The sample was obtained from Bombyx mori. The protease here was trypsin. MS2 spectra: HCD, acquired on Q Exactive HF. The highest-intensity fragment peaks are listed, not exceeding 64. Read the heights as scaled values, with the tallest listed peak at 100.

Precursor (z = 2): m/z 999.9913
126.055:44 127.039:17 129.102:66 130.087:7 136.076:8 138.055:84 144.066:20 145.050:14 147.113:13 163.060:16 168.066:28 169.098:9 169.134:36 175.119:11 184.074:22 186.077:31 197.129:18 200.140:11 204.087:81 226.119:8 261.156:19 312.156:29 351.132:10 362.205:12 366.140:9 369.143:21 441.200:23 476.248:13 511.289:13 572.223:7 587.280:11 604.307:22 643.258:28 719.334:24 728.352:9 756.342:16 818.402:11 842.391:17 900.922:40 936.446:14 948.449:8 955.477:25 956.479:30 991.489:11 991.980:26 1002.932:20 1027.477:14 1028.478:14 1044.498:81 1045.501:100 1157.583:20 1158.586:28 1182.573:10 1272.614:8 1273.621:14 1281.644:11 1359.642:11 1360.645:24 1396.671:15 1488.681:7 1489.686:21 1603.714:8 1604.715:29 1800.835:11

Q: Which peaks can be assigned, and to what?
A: 147.113 [y1 +K], 261.156 [y2 +N], 362.205 [y3 +T], 476.248 [y4 +N], 604.307 [y5 +Q], 719.334 [y6 +D], 818.402 [y7 +V], 1044.498 [y9 +PE], 1157.583 [y10 +L], 1272.614 [y11 +D], 1359.642 [y12 +S], 1488.681 [y13 +E], 1603.714 [y14 +D], 200.140 [b2 +KA], 511.289 [b5 +PVD], 842.391 [b8 +ESD], 955.477 [b9 +L], 129.102 [y1-H2O], 130.087 [y1-NH3], 587.280 [y5-NH3], 1027.477 [y9-NH3], 312.156 [PVD internal], 441.200 [PVDE internal], 643.258 [PVDESD internal], 1028.478 [y9-NH3 13C], 1045.501 [y9 13C], 1158.586 [y10 13C]

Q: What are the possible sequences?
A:
#1 KAPVDESDLPEVDQNTNK (99%)

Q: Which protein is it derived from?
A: TLC domain-containing protein (101745731, A0A8R1WMH4), residues 348 to 365.

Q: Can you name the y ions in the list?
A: y1, y2, y3, y4, y5, y6, y7, y9, y10, y11, y12, y13 and y14.

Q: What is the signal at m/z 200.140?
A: The peak at m/z 200.140 is b2: the first 2 residues (KA), charge 1+.